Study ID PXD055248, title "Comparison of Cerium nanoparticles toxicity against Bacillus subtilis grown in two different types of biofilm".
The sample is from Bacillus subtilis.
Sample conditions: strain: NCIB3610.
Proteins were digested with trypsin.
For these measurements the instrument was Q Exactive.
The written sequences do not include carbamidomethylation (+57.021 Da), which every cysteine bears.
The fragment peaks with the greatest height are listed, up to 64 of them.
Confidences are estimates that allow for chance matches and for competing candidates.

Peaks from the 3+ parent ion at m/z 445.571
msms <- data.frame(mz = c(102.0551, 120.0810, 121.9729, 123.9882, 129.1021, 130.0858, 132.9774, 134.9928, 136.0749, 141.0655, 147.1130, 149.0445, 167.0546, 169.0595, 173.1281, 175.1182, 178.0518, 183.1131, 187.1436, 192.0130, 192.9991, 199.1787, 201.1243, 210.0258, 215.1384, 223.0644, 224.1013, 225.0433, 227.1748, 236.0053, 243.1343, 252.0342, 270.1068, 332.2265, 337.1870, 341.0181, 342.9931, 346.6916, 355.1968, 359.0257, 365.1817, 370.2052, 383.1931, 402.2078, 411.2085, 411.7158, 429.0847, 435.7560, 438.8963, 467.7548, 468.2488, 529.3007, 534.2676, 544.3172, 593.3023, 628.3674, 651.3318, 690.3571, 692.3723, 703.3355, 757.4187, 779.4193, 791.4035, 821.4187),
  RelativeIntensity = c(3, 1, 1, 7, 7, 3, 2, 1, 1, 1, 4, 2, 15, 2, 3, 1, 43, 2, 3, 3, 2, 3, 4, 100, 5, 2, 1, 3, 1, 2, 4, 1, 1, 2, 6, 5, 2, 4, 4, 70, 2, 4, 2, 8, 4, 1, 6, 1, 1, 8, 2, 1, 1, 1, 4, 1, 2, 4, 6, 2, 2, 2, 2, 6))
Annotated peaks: y1 +K at 147.1130; y3 +GK at 332.2265; y5 +M(ox)N at 593.3023; y6 +V at 692.3723; y6++ at 346.6916; y7 +E at 821.4187; y7++ at 411.2085; y8++ +I at 467.7548; y1-H2O at 129.1021; y1-NH3 at 130.0858; y7-CH4SO at 757.4187; y7-H2O++ at 402.2078; y8-CH4SO++ at 435.7560; b2-H2O at 169.0595; b3-H2O at 270.1068; b4-H2O at 383.1931; a1 at 102.0551
Suggested sequence: EGTLIEVM(ox)NGKK (90%)
PTMs: oxidation on M8
Intensity explained: 16%
Protein's organism: Bacillus subtilis
Stretches of unproven order: E1-L4, M8-N9, G10-K11